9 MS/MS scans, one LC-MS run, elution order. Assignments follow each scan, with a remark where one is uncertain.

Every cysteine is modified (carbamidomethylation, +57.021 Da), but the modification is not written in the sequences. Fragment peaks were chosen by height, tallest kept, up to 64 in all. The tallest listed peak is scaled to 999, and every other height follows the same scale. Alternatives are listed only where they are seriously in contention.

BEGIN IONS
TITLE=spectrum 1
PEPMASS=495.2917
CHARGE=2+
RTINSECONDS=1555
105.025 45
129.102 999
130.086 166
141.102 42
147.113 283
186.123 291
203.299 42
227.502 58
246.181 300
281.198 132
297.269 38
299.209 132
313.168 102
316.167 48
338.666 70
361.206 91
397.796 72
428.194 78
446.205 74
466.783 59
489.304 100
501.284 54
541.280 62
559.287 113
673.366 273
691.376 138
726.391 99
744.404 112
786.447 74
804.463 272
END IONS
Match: KGIVSNFPK 70% or GKIVSNFPK 15%
The peaks leave doubt about the order of one residue pair.
Measured neutral mass: 988.569 Da
What each peak is (first sequence): 129.102: y1-H2O, 130.086: y1-NH3, 147.113: y1, 186.123: b2, 281.198: b3-H2O, 299.209: b3, 446.205: int(SNFP), 673.366: y6-H2O, 691.376: y6, 786.447: y7-H2O, 804.463: y7

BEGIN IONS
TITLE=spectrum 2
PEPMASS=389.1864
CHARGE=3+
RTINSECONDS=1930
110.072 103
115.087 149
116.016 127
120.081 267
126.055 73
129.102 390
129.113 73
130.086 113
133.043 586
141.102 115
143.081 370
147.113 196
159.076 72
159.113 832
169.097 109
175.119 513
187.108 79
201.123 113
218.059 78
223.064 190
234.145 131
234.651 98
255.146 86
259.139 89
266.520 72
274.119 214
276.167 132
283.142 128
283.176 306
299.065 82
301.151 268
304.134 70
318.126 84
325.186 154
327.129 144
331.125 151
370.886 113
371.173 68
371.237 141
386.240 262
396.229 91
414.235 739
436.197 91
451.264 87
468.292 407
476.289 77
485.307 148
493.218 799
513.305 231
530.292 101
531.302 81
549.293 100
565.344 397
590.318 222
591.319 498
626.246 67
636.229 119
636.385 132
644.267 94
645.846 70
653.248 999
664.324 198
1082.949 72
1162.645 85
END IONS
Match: KGDIVCGCTR 99%
Modifications: only the fixed ones | Calculated mass: 1164.5380 Da | Protein match: Aspartate--tRNA ligase, mitochondrial (MSD1, P15179) | Measured neutral mass: 1164.537 Da | Order not shown by the fragments: K1-D3
What each peak is: 129.113: immonium R, 133.043: immonium C(cam), 169.097: b2-NH3, 175.119: y1, 259.139: y2-NH3, 276.167: y2, 283.142: b3-H2O, 301.151: b3, 318.126: y5-H2O²⁺, 327.129: y5²⁺, 386.240: a4, 414.235: b4, 436.197: y3, 485.307: a5, 493.218: y4, 513.305: b5, 636.229: y5-NH3, 653.248: y5
Probable second peptide in the scan: AAAPPPVR, charge 2, m/z 389.73; its peaks: 143.081: b2, 371.237: y3, 468.292: y4, 565.344: y5, 636.385: y6

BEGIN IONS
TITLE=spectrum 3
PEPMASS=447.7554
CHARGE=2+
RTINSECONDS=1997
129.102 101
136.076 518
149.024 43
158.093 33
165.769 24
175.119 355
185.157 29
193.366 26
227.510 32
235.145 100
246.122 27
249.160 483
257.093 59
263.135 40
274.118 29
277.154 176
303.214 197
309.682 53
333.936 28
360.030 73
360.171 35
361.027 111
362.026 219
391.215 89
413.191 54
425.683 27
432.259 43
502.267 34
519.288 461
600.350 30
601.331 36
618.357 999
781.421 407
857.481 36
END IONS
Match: LYVSEKR 99%
Modifications: none | Calculated mass: 893.4971 Da | Protein match: Mitochondrial 15S rRNA processing factor CCM1 (CCM1, P48237) | Measured neutral mass: 893.496 Da | Order not shown by the fragments: none
What each peak is: 136.076: immonium Y, 158.093: y1-NH3, 175.119: y1, 249.160: a2, 277.154: b2, 303.214: y2, 309.682: y5²⁺, 391.215: y6²⁺, 432.259: y3, 519.288: y4, 600.350: y5-H2O, 601.331: y5-NH3, 618.357: y5, 781.421: y6

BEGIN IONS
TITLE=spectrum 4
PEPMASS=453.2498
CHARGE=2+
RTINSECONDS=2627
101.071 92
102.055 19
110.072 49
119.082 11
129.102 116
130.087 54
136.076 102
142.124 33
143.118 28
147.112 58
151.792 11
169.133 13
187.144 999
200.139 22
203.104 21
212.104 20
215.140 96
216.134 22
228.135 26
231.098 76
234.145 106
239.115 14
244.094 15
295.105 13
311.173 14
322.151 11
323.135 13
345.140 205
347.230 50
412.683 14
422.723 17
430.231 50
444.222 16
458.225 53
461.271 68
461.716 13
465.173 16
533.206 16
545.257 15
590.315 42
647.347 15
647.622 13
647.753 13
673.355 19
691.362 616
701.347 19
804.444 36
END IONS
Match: TITENISK 99%
Modifications: none | Calculated mass: 904.4866 Da | Protein match: MIOREX complex component 10 (MRX10, Q05648) | Measured neutral mass: 904.485 Da | Order not shown by the fragments: none
What each peak is: 102.055: immonium E, 129.102: y1-H2O, 130.087: y1-NH3, 147.112: y1, 187.144: a2, 200.139: int(NI-CO), 203.104: int(TE-CO), 215.140: b2, 216.134: y2-H2O, 228.135: int(NI), 231.098: int(TE), 234.145: y2, 244.094: int(EN), 345.140: int(TEN), 347.230: y3, 458.225: int(ITEN), 461.271: y4, 590.315: y5, 673.355: y6-H2O, 691.362: y6, 804.444: y7

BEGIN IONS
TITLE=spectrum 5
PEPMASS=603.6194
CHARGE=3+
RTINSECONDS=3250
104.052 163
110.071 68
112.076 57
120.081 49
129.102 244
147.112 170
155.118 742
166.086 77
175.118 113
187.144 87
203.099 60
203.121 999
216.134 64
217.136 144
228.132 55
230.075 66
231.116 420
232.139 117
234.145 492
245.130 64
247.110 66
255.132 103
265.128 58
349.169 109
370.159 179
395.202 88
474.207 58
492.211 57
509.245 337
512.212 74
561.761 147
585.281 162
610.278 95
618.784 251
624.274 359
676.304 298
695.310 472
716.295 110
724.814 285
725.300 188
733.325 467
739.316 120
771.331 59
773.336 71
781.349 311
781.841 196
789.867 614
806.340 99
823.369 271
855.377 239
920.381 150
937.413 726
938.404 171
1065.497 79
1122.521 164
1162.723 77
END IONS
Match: VMLNDNGKNQADNYGR 90%
Modifications: none | Calculated mass: 1807.8271 Da | Protein match: Mitochondrial inner membrane m-AAA protease component YTA12 (YTA12, P40341) | Measured neutral mass: 1807.836 Da | Order not shown by the fragments: none
What each peak is: 104.052: immonium M, 175.118: y1, 203.121: a2, 217.136: int(ML-CO), 228.132: int(LN), 230.075: int(ND), 231.116: b2, 232.139: y2, 245.130: int(ML), 395.202: y3, 492.211: y4-NH3, 509.245: y4, 561.761: y10²⁺, 610.278: y11-NH3²⁺, 618.784: y11²⁺, 624.274: y5, 676.304: y12²⁺, 695.310: y6, 724.814: y13-NH3²⁺, 733.325: y13²⁺, 781.349: y14-NH3²⁺, 789.867: y14²⁺, 806.340: y7-NH3, 823.369: y7, 855.377: y15²⁺, 920.381: y8-NH3, 937.413: y8, 1065.497: y9, 1122.521: y10

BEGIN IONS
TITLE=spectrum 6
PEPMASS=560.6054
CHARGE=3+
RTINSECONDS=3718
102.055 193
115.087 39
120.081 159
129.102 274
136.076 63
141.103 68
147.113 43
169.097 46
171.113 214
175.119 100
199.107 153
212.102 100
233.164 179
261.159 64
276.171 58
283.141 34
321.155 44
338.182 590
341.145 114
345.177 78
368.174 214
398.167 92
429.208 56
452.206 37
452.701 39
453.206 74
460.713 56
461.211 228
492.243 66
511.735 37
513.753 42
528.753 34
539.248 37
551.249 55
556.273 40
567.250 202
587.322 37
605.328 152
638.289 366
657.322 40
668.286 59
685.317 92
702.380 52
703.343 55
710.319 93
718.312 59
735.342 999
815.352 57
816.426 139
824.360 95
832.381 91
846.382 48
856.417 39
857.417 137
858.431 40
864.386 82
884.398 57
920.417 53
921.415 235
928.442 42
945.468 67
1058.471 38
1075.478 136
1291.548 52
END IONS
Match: IFKTDPNEPANDYR 99%
Modifications: none | Calculated mass: 1678.7951 Da | Protein match: D-lactate dehydrogenase [cytochrome] 1, mitochondrial (DLD1, P32891) | Measured neutral mass: 1678.794 Da | Order not shown by the fragments: I1-F2, T4-D5
What each peak is: 102.055: immonium E, 120.081: immonium F, 136.076: immonium Y, 141.103: int(PA-CO), 169.097: int(PA), 175.119: y1, 212.102: int(PN), 233.164: a2, 261.159: b2, 276.171: int(FK), 283.141: int(PAN), 321.155: y2-NH3, 338.182: y2, 341.145: int(PNE), 345.177: int(KTD), 368.174: y6²⁺, 398.167: int(PAND), 453.206: y3, 492.243: int(FKTD), 567.250: y4, 587.322: b5-H2O, 605.328: b5, 638.289: y5, 702.380: b6, 710.319: y12²⁺, 718.312: y6-NH3, 735.342: y6, 816.426: b7, 846.382: y7-H2O, 864.386: y7, 928.442: b8-NH3, 945.468: b8, 1075.478: y9, 1291.548: y11

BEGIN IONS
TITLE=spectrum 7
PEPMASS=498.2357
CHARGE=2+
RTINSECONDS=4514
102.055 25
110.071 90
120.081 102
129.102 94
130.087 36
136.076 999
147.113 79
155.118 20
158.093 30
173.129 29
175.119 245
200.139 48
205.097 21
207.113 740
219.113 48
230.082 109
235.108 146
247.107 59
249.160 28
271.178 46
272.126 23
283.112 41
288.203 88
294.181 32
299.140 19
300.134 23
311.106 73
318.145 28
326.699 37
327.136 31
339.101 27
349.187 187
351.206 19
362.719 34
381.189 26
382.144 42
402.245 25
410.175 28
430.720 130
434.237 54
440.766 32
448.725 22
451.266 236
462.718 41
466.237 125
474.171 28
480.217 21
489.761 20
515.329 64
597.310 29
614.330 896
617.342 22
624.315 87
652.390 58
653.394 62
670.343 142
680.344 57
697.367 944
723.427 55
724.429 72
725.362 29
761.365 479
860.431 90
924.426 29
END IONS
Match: AYM[Oxidation]YYLR 99%
Modifications: oxidation on M3 | Calculated mass: 994.4582 Da | Protein match: Small ribosomal subunit protein uS4m (NAM9, P27929) | Measured neutral mass: 994.457 Da | Order not shown by the fragments: none
What each peak is: 136.076: immonium Y, 158.093: y1-NH3, 175.119: y1, 207.113: a2, 235.108: b2, 271.178: y2-NH3, 283.112: int(YM[Oxidation]-CO), 288.203: y2, 299.140: int(YY-CO), 311.106: int(YM[Oxidation]), 318.145: b3-CH4SO, 327.136: int(YY), 349.187: y5-CH4SO²⁺, 381.189: y5²⁺, 382.144: b3, 430.720: y6-CH4SO²⁺, 434.237: y3-NH3, 451.266: y3, 462.718: y6²⁺, 466.237: precursor-CH4SO²⁺, 474.171: int(YM[Oxidation]Y), 614.330: y4, 697.367: y5-CH4SO, 761.365: y5, 860.431: y6-CH4SO, 924.426: y6

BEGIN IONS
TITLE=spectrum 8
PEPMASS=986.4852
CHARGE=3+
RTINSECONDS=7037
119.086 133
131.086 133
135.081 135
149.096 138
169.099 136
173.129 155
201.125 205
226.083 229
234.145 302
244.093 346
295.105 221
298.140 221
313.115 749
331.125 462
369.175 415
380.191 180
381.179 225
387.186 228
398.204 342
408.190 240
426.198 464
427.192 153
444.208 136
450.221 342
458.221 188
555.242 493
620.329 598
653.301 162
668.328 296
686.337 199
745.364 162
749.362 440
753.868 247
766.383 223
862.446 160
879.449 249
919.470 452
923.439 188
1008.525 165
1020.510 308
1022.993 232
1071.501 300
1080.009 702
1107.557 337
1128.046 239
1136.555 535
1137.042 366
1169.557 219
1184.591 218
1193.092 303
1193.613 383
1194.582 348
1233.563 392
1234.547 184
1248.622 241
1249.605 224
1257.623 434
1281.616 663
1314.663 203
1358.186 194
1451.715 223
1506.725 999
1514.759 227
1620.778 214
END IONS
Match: ENSIELINSISHNPQSSSTGLEGLSESK 99%
Modifications: none | Calculated mass: 2956.4262 Da | Protein match: Mitochondrial inner membrane i-AAA protease supercomplex subunit MGR1 (MGR1, P25573) | Measured neutral mass: 2956.434 Da | Order not shown by the fragments: E1-N2, S9-H12, P14-Q15, G23-L24, S25-E26, S27-K28
What each peak is: 173.129: int(SI-CO), 201.125: int(SI), 226.083: b2-H2O, 234.145: y2, 244.093: b2, 313.115: b3-H2O, 331.125: b3, 387.186: int(EGLS), 426.198: b4-H2O, 427.192: int(NPQS), 444.208: b4, 450.221: y4, 555.242: b5-H2O, 620.329: y6, 668.328: b6-H2O, 686.337: b6, 745.364: y15-NH3²⁺, 749.362: y7, 753.868: y15²⁺, 766.383: b14-NH3²⁺, 862.446: y8, 919.470: y9, 1020.510: y10, 1022.993: y20²⁺, 1071.501: y21-NH3²⁺, 1080.009: y21²⁺, 1107.557: y11, 1128.046: y22-NH3²⁺, 1136.555: y22²⁺, 1169.557: b22²⁺, 1184.591: y23-NH3²⁺, 1193.092: y23²⁺, 1194.582: y12, 1248.622: y24-H2O²⁺, 1257.623: y24²⁺, 1281.616: y13, 1451.715: b13, 1506.725: y15, 1620.778: y16

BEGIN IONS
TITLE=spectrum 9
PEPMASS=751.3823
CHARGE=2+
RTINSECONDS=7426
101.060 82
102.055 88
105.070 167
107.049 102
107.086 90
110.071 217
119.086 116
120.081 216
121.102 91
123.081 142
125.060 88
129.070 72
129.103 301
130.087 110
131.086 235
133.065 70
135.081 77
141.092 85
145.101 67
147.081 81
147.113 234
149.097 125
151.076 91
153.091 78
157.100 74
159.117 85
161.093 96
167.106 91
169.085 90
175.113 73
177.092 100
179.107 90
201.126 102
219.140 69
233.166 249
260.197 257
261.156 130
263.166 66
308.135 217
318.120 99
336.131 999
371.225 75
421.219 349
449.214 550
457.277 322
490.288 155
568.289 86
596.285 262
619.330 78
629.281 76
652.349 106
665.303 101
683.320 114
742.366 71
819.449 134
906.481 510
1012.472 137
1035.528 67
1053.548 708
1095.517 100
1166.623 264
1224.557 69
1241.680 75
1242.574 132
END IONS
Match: [Gln->pyro-Glu]-QSHLFSSLETELK 99%
Modifications: cyclisation to pyroglutamate on the N-terminus | Calculated mass: 1500.7460 Da | Protein match: Uncharacterized protein YLR283W, mitochondrial (YLR283W, Q05867) | Measured neutral mass: 1500.750 Da | Order not shown by the fragments: Q1-S2, S7-L8, T10-E11
What each peak is: 102.055: immonium E, 110.071: immonium H, 120.081: immonium F, 129.103: y1-H2O, 130.087: y1-NH3, 147.113: y1, 201.126: int(SL), 260.197: y2, 308.135: a3, 318.120: b3-H2O, 336.131: b3, 371.225: y3-H2O, 421.219: a4, 449.214: b4, 490.288: y4, 568.289: a5, 596.285: b5, 619.330: y5, 652.349: y11²⁺, 665.303: b6-H2O, 683.320: b6, 742.366: precursor-H2O²⁺, 819.449: y7, 906.481: y8, 1012.472: b9, 1035.528: y9-H2O, 1053.548: y9, 1095.517: b10-H2O, 1166.623: y10, 1224.557: b11-H2O, 1242.574: b11

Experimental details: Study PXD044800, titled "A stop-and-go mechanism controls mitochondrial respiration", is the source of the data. The sample was sourced from Saccharomyces cerevisiae. The protease used was trypsin. The mass spectrometer used for acquisition was Orbitrap Exploris 480.